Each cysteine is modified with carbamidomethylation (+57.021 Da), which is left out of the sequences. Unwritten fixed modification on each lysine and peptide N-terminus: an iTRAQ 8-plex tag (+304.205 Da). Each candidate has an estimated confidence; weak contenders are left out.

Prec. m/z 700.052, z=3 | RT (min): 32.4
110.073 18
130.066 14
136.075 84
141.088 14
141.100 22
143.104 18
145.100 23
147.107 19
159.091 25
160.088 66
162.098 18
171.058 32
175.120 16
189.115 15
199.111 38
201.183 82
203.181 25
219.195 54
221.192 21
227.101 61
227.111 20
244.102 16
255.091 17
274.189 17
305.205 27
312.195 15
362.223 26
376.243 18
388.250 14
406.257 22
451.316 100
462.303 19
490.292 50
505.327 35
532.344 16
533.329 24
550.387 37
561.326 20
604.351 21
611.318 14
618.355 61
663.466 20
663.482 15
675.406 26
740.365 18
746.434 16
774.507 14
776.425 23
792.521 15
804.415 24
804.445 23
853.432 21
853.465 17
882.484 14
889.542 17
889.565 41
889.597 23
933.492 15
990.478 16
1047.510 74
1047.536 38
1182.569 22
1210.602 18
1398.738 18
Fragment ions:
110.07,imm H
175.12,y1
406.26,b1
505.33,b2
611.32,y5
740.37,y6
853.47,y7
Matches:
#1 TVPLTDNTVIEEHLGR (confidence 90%)
PTMs: only the fixed ones; Calculated monoisotopic mass: 2097.1373 Da; Intensity explained: 8%
Looks chimeric with: GQAGWEGGYPEIVK, charge 3, m/z 700.38; its peaks: y1 451.32, b2 490.29, y2 550.39, b3 561.33, y3 663.47, y5 889.57, b8 1047.51

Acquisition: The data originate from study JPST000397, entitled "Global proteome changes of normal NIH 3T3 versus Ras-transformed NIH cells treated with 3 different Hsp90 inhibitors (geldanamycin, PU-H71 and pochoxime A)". Sample source (organism): Mus musculus. Sample details: material: cultured fibroblast cells; time: 24 h treatment; medium: DMEM with 10% fetal bovine serum; mixed in run: normal NIH-3T3 and Ras-transformed NIH-3T3 cells treated with vehicle (DMSO), geldanamycin, PU-H71 or pochoxime A. Proteins were proteolysed with trypsin. Spectra from TripleTOF 5600.